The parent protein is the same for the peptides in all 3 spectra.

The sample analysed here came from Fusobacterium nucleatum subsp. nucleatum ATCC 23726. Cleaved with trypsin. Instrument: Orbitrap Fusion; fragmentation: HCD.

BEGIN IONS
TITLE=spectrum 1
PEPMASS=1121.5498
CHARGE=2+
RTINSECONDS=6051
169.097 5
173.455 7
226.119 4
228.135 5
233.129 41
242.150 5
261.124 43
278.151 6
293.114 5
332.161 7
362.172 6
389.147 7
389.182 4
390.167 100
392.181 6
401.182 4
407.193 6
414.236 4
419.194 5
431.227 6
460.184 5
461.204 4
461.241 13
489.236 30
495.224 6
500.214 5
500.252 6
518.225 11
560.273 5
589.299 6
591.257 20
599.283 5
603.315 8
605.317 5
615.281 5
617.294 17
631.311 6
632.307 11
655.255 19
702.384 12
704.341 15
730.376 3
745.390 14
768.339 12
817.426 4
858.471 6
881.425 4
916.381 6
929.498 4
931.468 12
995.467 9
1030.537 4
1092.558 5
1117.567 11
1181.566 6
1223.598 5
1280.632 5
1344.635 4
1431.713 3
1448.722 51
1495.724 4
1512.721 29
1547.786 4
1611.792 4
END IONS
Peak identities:
ion	m/z
y5	495.224
y6 +C[Carbamidomethyl]	655.255
y7 +I	768.339
y8 +I	881.425
y9 +N	995.467
y11 +SV	1181.566
y12 +Y	1344.635
y14 +PA	1512.721
y15 +V	1611.792
b3 +AGI	242.150
b6 +PYE	631.311
b7 +V	730.376
y5-CH4SO	431.227
y6-CH4SO	591.257
y7-CH4SO	704.341
y8-CH4SO	817.426
y9-CH4SO	931.468
y10-CH4SO	1030.537
y11-CH4SO	1117.567
y12-CH4SO	1280.632
y14-CH4SO	1448.722
y15-CH4SO	1547.786
a6	603.315
a7	702.384
Candidate peptides:
- AGIPYEVPAYSVNIIC[Carbamidomethyl]GSGM[Oxidation]K, secure

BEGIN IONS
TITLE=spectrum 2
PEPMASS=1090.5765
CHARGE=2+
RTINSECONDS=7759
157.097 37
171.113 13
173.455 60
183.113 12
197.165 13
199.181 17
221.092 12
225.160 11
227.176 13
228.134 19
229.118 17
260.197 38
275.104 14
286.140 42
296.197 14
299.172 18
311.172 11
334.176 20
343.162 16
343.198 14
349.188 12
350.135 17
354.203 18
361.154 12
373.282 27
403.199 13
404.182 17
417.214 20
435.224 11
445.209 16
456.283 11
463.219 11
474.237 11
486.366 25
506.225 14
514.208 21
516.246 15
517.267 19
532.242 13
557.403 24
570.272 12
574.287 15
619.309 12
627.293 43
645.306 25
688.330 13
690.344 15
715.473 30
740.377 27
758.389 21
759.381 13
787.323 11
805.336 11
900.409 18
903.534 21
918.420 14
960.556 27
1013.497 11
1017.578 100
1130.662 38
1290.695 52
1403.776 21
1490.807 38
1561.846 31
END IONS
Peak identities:
ion	m/z
y2 +LK	260.197
y3 +I	373.282
y4 +L	486.366
y5 +A	557.403
y7 +GT	715.473
y9 +GM	903.534
y10 +G	960.556
y11 +G	1017.578
y12 +I	1130.662
y13 +C[Carbamidomethyl]	1290.695
y14 +L	1403.776
y15 +S	1490.807
y16 +A	1561.846
b2 +GV	157.097
b3 +E	286.140
b5 +YG	506.225
b6 +L	619.309
b7 +A	690.344
internal GL	171.113
internal LI-CO	199.181
internal YG	221.092
internal LI	227.176
internal IGG	228.134
internal VE	229.118
internal YGL	334.176
internal GTAL	343.198
internal EYG	350.135
internal SLC[Carbamidomethyl]	361.154
internal EYGL	463.219
internal SLC[Carbamidomethyl]I	474.237
Candidate peptides:
- GVEYGLASLC[Carbamidomethyl]IGGGMGTALILK, secure

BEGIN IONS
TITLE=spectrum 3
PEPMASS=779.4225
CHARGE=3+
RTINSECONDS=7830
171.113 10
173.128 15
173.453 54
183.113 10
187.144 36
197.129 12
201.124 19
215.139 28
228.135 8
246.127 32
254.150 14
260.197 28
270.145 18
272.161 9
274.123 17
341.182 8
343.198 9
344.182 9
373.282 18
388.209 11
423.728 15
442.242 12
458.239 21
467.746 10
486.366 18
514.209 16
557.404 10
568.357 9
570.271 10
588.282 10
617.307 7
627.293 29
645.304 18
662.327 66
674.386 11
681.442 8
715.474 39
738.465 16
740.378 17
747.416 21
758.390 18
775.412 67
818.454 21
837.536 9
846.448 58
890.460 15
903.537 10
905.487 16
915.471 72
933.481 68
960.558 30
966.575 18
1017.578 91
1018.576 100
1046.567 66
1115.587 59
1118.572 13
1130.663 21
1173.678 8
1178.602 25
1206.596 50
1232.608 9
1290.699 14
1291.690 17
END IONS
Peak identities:
ion	m/z
y2 +LK	260.197
y3 +I	373.282
y3^2+	187.144
y4 +L	486.366
y5 +A	557.404
y7 +GT	715.474
y9 +GM	903.537
y10 +G	960.558
y11 +G	1017.578
y12 +I	1130.663
y13 +C[Carbamidomethyl]	1290.699
b4	442.242
b6 +YG	662.327
b7 +L	775.412
b7^2+	388.209
b8 +A	846.448
b8^2+	423.728
b9 +S	933.481
b10 +L	1046.567
b11 +C[Carbamidomethyl]	1206.596
b5-NH3	588.282
b6-NH3	645.304
b7-NH3	758.390
b9-H2O	915.471
b9-H2O^2+	458.239
a7	747.416
a8	818.454
a9	905.487
a10	1018.576
a11	1178.602
internal GL	171.113
internal SL-CO	173.128
internal SL-H2O	183.113
internal SL	201.124
internal IGG	228.135
internal LC[Carbamidomethyl]-CO	246.127
internal LAS-H2O	254.150
internal LAS	272.161
internal LC[Carbamidomethyl]	274.123
internal GTAL	343.198
Candidate peptides:
- RGVEYGLASLC[Carbamidomethyl]IGGGMGTALILK, secure

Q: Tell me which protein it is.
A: Acetyl-CoA C-acetyltransferase (atoB, D5RE94).

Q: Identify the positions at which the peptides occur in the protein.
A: AGIPYEVPAYSVNIICGSGMK (73-93), RGVEYGLASLCIGGGMGTALILK (377-399), GVEYGLASLCIGGGMGTALILK (378-399).

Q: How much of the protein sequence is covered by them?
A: Together they cover 44 out of 402 residues (11%).